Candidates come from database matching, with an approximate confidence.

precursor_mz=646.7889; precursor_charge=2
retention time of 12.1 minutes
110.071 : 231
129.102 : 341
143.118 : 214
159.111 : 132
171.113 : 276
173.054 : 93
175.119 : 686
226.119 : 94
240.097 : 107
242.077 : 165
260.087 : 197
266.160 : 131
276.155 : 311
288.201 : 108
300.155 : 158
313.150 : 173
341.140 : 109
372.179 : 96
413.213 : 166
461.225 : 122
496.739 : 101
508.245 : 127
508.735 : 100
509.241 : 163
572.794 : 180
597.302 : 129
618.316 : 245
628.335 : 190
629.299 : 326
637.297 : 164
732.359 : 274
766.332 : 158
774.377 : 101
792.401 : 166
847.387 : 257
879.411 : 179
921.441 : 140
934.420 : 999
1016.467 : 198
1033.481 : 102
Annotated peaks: y1 = 175.12 | y2 = 288.20 | y6 = 618.32 | y7 = 732.36 | y8 = 847.39 | y9 = 934.42 | y10 = 1033.48 | b2 = 173.05 | b3 = 260.09 | y10-NH3 = 1016.47 | y10-H2O^2 = 508.25 | y10-NH3^2 = 508.74 | b3-H2O = 242.08 | b4-H2O = 341.14 | internal GL-CO = 143.12 | internal GL = 171.11 | internal EGL = 300.16
Candidates:
1) GDSVSDNGSEGLR | firm
Molecular formula: C49H81N17O24
Error: -0.6 ppm
Bond coverage: 8 of 12
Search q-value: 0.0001
Protein match: Programmed cell death protein 4 (PDCD4, A4IFD1)
Protein's organism: Bos taurus
Measured neutral mass: 1291.563 Da
Residues the ladder does not order: G1-D2, G8-G11

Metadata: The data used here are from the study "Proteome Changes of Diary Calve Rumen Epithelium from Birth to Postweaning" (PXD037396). Sample: Bos taurus. The protein sample was treated with trypsin for digestion. Fragmentation by HCD; spectra measured on Q Exactive HF.